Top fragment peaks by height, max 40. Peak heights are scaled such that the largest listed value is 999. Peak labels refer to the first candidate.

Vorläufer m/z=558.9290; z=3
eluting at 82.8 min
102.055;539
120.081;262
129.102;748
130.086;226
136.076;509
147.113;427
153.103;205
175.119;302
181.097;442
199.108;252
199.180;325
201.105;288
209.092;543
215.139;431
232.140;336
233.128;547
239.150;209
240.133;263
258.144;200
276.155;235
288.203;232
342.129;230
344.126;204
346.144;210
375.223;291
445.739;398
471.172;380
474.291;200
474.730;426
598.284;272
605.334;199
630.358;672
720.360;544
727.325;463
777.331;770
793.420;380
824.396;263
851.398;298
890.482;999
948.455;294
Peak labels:
| m/z | ion |
|---|---|
| 147.113 | y1 |
| 276.155 | y2 |
| 375.223 | y3 |
| 474.291 | y4 |
| 605.334 | y5 |
| 720.360 | y6 |
| 851.398 | y7 |
| 948.455 | y8 |
| 474.730 | y8^2 |
| 598.284 | b5 |
| 727.325 | b6 |
| 129.102 | y1-18 |
| 130.086 | y1-17 |
| 258.144 | y2-18 |
| 239.150 | b2-18 |
| 240.133 | b2-17 |
| 120.081 | b2-18^2 |
| 342.129 | PDE internal |
| 344.126 | PMD internal |
| 346.144 | DMV internal |
| 471.172 | PDEE internal |
| 102.055 | E immonium |
Suggested sequence: KQPDEEPMDMVVEK [firm]
PTMs: none | Chemical formula: C70H115N17O26S2 | Calculated mass: 1673.7641 Da | Error: +0.7 ppm | Intensity explained: 47% | Cleavages seen: 9 of 13 | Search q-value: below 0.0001 | Protein match: Protein O-GlcNAcase (OGA, O60502) | Position in protein: 458-471 | Measured neutral mass: 1673.765 Da | Order not fixed by the main ion series: K1-E5

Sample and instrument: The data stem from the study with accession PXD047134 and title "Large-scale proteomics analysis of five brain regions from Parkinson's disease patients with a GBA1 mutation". Organism of origin: Homo sapiens. Digested with trypsin. Fragmentation was carried out by HCD, with Q Exactive HF as the instrument.